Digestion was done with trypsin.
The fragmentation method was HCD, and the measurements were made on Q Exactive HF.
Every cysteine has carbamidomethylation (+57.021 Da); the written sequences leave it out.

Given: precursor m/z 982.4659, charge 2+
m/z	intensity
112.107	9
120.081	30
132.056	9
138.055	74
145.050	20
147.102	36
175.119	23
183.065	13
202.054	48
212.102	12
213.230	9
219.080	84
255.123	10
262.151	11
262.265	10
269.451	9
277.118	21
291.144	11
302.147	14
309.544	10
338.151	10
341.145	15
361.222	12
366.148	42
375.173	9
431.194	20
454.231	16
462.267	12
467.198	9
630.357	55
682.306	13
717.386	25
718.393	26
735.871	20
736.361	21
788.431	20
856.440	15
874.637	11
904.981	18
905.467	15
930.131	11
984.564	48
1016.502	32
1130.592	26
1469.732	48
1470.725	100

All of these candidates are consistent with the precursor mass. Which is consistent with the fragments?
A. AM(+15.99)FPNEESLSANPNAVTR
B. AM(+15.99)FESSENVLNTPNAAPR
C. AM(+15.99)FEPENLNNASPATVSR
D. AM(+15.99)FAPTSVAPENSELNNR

AM(+15.99)FEPENLNNASPATVSR, listed as C.

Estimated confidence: 0.99
Peaks accounted for: 175.119 = y1; 262.151 = y2; 361.222 = y3; 462.267 = y4; 630.357 = y6; 717.386 = y7; 788.431 = y8; 1016.502 = y10; 1469.732 = y14; 219.080 = b2; 366.148 = b3; 302.147 = b3-CH4SO; 431.194 = b4-CH4SO; 338.151 = a3; 341.145 = internal-PEN; 454.231 = internal-PENL; 120.081 = immonium F